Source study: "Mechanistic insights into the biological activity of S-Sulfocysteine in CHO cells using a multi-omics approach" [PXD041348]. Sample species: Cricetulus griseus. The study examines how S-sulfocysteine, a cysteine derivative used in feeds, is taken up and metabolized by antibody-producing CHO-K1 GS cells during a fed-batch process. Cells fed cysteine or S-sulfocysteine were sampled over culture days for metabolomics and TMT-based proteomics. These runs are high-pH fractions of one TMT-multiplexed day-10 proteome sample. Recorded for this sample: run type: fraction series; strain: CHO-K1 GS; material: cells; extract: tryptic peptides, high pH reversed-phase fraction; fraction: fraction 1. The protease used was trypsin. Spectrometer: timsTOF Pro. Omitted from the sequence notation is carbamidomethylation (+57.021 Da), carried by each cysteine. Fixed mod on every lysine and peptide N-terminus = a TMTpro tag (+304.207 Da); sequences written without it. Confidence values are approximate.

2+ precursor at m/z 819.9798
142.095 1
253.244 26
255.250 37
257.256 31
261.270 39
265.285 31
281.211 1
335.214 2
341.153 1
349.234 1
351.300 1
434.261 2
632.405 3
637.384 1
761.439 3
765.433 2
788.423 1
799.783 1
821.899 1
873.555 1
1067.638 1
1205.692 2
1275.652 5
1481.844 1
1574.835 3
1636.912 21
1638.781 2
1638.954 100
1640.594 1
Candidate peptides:
#1 EVVEIQEGK [good]
Formula: C60[13C]14H125N13[15N]4O23 | Theoretical neutral mass: 1637.9485 Da | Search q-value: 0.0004 | Residues whose order the peaks leave open: E7-K9
Annotation:
b1+: 434.261
b3+: 632.405
y3+: 637.384
b4+: 761.439
y4+: 765.433
y8+: 1205.692
precursor+: 1638.954